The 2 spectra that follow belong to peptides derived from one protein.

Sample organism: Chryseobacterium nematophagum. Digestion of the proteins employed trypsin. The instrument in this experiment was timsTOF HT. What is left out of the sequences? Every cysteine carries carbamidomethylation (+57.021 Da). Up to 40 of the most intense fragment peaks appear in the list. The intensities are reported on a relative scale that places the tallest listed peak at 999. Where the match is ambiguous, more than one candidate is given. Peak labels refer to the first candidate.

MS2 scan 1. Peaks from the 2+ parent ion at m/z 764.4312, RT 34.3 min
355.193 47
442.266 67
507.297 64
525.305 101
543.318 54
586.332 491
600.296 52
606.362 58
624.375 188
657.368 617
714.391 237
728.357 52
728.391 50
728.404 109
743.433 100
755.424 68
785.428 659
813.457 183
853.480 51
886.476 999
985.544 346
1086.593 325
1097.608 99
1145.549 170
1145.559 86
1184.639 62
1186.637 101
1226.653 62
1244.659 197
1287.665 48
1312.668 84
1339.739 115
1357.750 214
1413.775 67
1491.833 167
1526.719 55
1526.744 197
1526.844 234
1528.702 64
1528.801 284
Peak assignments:
y9: 886.476
y8: 785.428
y6: 657.368
y10: 985.544
y11: 1086.593
y14: 1357.750
y13: 1244.659
b7-H2O: 624.375
y14-H2O: 1339.739
y7: 728.404
b6-H2O: 525.305
b8: 743.433
prec-H2O^2: 755.424
b5: 442.266
y13-H2O: 1226.653
b6: 543.318
b10-H2O: 853.480
Best hit: AVIGTTVTGAPSAINR (0.99)

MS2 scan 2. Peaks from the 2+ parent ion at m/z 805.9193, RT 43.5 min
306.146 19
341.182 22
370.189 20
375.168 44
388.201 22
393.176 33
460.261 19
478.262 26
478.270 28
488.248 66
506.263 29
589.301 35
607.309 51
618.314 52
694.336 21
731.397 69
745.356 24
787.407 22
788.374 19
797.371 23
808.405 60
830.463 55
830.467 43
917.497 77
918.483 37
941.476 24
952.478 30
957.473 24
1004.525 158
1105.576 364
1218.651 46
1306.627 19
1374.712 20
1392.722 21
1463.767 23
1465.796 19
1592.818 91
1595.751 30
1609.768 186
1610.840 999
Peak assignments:
prec: 1610.840
y11: 1105.576
y10: 1004.525
y9: 917.497
y7: 731.397
b5-H2O: 488.248
y8: 830.463
y6: 618.314
b6: 607.309
y12: 1218.651
b4-H2O: 375.168
b6-H2O: 589.301
b4: 393.176
b5: 506.263
a5: 478.270
y15: 1463.767
y14: 1392.722
b7: 694.336
y14-H2O: 1374.712
b3: 306.146
Best hit: FASSITSSVIDDAVAK (0.99)

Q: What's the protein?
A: G-D-S-L family lipolytic protein (D1632_02815, A0A3M7LH98).

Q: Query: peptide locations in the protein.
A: FASSITSSVIDDAVAK (175-190), AVIGTTVTGAPSAINR (374-389).

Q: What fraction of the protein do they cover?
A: Residues covered: 32; residues in the protein: 510; coverage: 6%.